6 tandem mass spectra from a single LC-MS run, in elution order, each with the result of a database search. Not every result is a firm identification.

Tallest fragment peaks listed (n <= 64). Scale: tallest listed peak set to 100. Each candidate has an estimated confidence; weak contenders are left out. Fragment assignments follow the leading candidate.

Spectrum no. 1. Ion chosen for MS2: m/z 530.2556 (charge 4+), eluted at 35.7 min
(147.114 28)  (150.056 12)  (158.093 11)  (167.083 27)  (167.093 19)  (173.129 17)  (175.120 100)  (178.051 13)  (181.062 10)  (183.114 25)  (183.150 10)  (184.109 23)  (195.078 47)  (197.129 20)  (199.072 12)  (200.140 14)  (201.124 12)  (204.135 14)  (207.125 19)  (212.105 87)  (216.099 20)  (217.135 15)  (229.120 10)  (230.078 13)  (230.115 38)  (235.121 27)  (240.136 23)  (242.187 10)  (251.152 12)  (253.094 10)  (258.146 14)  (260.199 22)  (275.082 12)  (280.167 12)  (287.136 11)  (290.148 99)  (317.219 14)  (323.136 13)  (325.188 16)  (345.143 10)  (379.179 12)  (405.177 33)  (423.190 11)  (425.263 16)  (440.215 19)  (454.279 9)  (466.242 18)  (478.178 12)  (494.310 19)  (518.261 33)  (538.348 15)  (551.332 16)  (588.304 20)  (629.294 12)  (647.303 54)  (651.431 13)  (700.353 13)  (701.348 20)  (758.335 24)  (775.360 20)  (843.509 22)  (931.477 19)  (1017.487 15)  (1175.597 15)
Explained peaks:
- b2-H2O, 212.105
- b2, 230.115
- y1, 147.114
- y2, 260.199
- y9++, 588.304
- y7, 931.477
- y7++, 466.242
- y4, 551.332
- y9, 1175.597
- y2-H2O, 242.187
- y3, 454.279
Suggested sequence: TQPNLDNC[Carbamidomethyl]PFHDQPH[Carbamidomethyl]LK
Chance of being right: 35%
Competing matches: none

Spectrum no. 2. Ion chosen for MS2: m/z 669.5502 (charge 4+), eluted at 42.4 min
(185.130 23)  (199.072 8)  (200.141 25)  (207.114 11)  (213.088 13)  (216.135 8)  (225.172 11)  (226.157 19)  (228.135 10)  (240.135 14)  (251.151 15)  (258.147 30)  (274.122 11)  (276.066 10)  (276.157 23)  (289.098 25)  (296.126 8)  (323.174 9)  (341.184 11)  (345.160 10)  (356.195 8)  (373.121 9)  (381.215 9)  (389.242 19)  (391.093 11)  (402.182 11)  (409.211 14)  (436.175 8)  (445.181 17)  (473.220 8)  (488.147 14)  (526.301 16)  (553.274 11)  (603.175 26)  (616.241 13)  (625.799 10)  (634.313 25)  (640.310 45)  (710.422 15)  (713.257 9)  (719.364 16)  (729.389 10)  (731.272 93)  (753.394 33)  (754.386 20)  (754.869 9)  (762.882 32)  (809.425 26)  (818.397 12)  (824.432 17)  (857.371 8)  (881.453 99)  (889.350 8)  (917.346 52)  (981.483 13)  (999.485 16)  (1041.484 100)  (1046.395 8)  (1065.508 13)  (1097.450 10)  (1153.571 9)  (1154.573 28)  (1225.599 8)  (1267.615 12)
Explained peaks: none made
Suggested sequence: no reliable match

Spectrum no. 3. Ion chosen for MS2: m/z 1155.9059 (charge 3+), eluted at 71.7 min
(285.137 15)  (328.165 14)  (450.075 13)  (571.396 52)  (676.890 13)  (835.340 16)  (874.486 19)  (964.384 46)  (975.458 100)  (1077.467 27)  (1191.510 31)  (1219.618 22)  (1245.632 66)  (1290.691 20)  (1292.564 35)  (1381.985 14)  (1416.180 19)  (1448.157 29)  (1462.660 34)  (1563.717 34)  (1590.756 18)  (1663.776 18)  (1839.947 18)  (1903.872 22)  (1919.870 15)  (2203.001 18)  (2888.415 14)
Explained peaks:
- y7, 964.384
- y10, 1292.564
- y13, 1563.717
- y12, 1462.660
- y9, 1191.510
- y8, 1077.467
- y6, 835.340
- b27, 2888.415
Suggested sequence: ALESGDVNTVWKQLSSSVTGLTNIEEENC[Carbamidomethyl]QR selected as M+1
Chance of being right: 85%
Competing matches: none
Modifications: carbamidomethylation on C29 | Chemical formula: C144H234N42O55S | Bonds covered: 8 of 30

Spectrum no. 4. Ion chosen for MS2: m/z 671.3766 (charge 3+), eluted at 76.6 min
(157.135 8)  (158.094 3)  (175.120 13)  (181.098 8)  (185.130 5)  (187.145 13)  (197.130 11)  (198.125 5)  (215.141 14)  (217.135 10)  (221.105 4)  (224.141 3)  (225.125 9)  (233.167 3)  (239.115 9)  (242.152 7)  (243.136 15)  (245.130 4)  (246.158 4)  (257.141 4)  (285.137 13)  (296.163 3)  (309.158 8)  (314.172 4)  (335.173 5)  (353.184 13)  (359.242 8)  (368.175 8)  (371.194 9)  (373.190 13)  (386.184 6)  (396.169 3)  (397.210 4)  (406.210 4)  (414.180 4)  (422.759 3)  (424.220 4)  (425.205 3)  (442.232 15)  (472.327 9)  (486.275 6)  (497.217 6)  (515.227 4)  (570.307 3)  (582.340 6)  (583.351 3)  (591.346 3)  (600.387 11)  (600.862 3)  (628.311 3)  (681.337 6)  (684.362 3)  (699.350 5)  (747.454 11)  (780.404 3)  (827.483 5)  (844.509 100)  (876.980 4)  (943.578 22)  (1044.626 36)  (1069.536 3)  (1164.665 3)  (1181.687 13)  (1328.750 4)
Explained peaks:
- y7, 844.509
- y9, 1044.626
- y8, 943.578
- b2, 243.136
- b4, 442.232
- a2, 215.141
- int(FH), 285.137
- y10, 1181.687
- b3-H2O, 353.184
- y1, 175.120
- int(PFQ), 373.190
- y6, 747.454
- int(VP), 197.130
- y5, 600.387
- int(PF-CO), 217.135
- b2-H2O, 225.125
- y4, 472.327
- b3, 371.194
- int(HT), 239.115
- int(FHT-H2O), 368.175
- int(AL-CO), 157.135
- y3, 359.242
- int(LQ), 242.152
- int(PFQL), 486.275
- int(FHT), 386.184
- y10-H2O++, 582.340
- int(AL), 185.130
- y7-NH3, 827.483
- int(EFH), 414.180
- int(PF), 245.130
- y11, 1328.750
- int(EFHT), 515.227
- int(HT-H2O), 221.105
- y2, 246.158
- int(FH-CO), 257.141
- b4-H2O, 424.220
- y15-NH3++, 876.980
- int(ALE), 314.172
- y10++, 591.346
- y10-NH3, 1164.665
- y1-NH3, 158.094
- int(EFH-H2O), 396.169
- y7++, 422.759
- b9, 1069.536
- b6, 684.362
- int(ALE-H2O), 296.163
- b4-NH3, 425.205
Suggested sequence: [Formyl]-TLQALEFHTVPFQLLAR
Chance of being right: 80%
Competing matches: T[Formyl]LQALEFHTVPFQLLAR - 5%
The site of the modification is ambiguous.

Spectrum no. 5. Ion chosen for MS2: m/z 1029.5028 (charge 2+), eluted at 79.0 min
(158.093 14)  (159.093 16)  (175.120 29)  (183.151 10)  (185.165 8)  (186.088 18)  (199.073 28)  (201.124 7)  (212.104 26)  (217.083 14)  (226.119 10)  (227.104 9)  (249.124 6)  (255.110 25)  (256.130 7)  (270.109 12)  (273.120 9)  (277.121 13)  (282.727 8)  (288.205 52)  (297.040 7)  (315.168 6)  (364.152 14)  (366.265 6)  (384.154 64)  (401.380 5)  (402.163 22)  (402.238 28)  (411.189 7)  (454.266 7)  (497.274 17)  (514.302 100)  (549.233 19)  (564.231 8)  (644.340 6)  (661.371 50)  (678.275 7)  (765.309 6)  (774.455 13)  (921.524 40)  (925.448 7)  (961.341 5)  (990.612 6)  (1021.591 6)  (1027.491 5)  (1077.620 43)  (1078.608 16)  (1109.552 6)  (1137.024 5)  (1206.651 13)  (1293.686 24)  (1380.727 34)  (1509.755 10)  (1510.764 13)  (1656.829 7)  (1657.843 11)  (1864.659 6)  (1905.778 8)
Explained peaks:
- y4, 514.302
- b4-H2O, 384.154
- y2, 288.205
- y5, 661.371
- y9, 1077.620
- y7, 921.524
- y12, 1380.727
- y1, 175.120
- int(SE-H2O), 199.073
- b3-H2O, 255.110
- y11, 1293.686
- b4, 402.163
- b5, 549.233
- b2, 186.088
- y4-NH3, 497.274
- int(SE), 217.083
- int(SEF), 364.152
- a2, 158.093
- y10, 1206.651
- y6, 774.455
- y13 isotope, 1510.764
- int(EF), 277.121
- y14 isotope, 1657.843
- y13, 1509.755
- b3, 273.120
- int(PE), 227.104
- y14, 1656.829
- b6, 678.275
- y5-NH3, 644.340
- b7, 765.309
- int(EF-CO), 249.124
Suggested sequence: [Carbamyl]-AASEFESSEGVFLFPELR
Chance of being right: 90%
Competing matches: none
Modifications: carbamylation on the N-terminus | Chemical formula: C93H136N22O31 | Bonds covered: 14 of 17

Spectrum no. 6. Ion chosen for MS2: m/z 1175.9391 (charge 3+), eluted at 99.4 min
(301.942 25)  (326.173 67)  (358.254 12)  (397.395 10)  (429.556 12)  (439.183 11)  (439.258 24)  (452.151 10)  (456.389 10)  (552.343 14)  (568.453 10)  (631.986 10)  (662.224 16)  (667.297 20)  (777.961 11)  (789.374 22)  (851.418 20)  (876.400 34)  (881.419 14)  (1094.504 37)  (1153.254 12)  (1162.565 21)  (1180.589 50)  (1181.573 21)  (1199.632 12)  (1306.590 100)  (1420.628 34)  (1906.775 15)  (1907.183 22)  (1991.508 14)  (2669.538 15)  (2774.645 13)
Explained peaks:
- y12, 1306.590
- int(PLD), 326.173
- b11, 1180.589
- y10, 1094.504
- y8, 876.400
- y13, 1420.628
- int(LPLD), 439.258
- y7, 789.374
- b11-H2O, 1162.565
- int(PPEDLD), 667.297
- int(PLDLL), 552.343
- b8, 881.419
- int(PPED), 439.183
Suggested sequence: LSEPPEDLDALPLDLLLFLNPDAFSGPQAC[Carbamidomethyl]TR selected as M+1
Chance of being right: 60%
Competing matches: none

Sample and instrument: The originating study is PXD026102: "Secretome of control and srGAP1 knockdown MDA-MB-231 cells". Source organism: Homo sapiens. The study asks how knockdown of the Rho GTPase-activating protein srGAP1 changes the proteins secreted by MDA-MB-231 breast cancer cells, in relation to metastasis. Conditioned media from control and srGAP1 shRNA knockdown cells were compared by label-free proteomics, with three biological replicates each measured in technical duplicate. The sample: strain: MDA-MB-231; material: conditioned medium (secretome); health: breast cancer; time: 48 h conditioning. Proteins were subjected to digestion with trypsin. The mass spectrometer used for acquisition was Q Exactive HF.